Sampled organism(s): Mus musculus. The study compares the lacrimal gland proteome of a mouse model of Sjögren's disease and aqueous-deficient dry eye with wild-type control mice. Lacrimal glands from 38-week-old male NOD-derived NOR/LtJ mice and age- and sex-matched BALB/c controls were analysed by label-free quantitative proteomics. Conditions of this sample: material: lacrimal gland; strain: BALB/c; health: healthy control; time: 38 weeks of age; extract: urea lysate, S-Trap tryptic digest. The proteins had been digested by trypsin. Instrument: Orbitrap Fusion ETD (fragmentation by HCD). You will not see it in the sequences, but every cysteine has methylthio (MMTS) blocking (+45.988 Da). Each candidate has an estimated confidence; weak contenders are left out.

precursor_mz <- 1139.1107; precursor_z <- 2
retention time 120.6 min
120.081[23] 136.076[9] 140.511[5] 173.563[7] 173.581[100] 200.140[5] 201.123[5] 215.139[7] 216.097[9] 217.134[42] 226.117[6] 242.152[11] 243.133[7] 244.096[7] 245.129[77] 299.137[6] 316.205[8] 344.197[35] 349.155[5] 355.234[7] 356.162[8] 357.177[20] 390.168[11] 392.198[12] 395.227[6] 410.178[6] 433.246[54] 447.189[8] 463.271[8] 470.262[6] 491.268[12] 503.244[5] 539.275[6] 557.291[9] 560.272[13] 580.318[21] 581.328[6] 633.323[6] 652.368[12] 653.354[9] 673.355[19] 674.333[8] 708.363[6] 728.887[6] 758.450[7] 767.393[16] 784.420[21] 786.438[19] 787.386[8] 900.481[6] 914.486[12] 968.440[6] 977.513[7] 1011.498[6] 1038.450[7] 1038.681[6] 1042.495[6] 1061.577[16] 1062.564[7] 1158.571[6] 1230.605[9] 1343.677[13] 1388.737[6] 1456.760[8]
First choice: LENLSLNPYEGLLLQFPFVA
Match probability: 0.99
Other possibilities: nothing close
Mods: none | Mass error: -1.1 ppm | Explained intensity: 44% | Backbone bonds with an ion: 11 of 19 | Taxon: Mus musculus | Observed mass: 2276.207 Da
What each peak is:
mz,ion
433.25,y4+
344.20,internal PFV
120.08,Imm-F
580.32,y5+
784.42,b7+
357.18,b3+
673.36,internal PYEGLL
767.39,b7-NH3+
1343.68,b12+
560.27,internal PYEGL
392.20,internal FPF
491.27,internal FPFV
652.37,b6-H2O+
390.17,internal PYE
136.08,Imm-Y
1230.61,b11+
653.35,b6-NH3+
557.29,b5+
1456.76,b13+
447.19,internal PYEG
355.23,internal LLQ
243.13,b2+
215.14,a2+
539.28,b5-H2O+
470.26,b4+
708.36,y6+